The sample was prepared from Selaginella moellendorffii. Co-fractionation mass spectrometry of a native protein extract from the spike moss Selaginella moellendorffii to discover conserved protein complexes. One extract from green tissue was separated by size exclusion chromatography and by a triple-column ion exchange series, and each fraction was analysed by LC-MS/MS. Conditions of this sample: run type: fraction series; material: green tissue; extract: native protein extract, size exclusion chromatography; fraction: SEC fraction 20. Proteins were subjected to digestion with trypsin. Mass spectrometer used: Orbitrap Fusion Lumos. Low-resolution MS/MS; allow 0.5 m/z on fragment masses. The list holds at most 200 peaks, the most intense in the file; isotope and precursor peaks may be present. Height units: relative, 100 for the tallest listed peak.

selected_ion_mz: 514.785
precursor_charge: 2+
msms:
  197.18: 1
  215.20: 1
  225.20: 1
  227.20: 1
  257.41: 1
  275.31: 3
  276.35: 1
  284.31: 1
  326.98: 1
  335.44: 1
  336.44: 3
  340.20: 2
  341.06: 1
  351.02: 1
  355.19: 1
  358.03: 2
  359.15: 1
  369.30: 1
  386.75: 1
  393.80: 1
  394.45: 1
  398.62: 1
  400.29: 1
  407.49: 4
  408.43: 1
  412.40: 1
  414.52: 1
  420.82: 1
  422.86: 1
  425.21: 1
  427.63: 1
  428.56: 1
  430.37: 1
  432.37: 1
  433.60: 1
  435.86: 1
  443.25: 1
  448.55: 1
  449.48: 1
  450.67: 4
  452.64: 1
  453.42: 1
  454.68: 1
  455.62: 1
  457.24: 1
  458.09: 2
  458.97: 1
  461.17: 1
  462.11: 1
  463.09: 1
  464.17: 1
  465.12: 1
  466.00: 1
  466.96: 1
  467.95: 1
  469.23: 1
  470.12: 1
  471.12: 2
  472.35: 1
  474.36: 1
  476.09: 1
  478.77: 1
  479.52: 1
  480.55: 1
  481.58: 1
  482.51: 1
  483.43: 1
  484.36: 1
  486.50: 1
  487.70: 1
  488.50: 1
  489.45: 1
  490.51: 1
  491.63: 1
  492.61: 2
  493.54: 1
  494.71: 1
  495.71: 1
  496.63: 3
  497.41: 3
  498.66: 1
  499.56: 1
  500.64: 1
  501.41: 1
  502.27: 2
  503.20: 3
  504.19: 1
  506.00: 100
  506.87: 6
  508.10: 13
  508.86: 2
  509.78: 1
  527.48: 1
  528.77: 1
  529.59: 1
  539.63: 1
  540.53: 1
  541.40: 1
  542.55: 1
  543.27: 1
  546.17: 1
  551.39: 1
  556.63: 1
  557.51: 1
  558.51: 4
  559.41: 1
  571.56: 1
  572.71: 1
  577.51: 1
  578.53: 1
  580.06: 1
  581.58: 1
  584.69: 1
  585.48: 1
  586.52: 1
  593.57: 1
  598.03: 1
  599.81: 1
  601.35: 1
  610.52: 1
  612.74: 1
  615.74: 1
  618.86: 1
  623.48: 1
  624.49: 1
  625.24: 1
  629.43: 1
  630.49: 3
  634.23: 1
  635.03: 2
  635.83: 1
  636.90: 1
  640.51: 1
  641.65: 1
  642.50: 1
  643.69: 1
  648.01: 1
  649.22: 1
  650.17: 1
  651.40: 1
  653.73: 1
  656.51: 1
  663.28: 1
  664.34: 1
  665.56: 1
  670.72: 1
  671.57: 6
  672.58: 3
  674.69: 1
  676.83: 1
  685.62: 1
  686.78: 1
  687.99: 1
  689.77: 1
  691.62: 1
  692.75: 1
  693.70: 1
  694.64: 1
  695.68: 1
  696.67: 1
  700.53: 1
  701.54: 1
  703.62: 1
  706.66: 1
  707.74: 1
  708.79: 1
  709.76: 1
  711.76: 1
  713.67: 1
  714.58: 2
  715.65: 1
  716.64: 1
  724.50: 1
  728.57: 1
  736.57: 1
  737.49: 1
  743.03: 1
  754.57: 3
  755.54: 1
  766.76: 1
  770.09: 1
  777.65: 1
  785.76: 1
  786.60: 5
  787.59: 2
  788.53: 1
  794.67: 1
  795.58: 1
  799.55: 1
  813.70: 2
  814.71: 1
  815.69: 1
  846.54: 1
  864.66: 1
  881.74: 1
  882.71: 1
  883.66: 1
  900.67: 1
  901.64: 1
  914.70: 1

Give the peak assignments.
y2	275.31
y5	558.51
y6	671.57
y6++	336.44
y7	786.60
b7	754.57
b3-H2O	340.20
precursor-H2O++	506.00
y5 isotope	559.41
y6 isotope	672.58
b7 isotope	755.54
y7 isotope	787.59

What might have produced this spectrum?
ELDLGPEKK (near certain)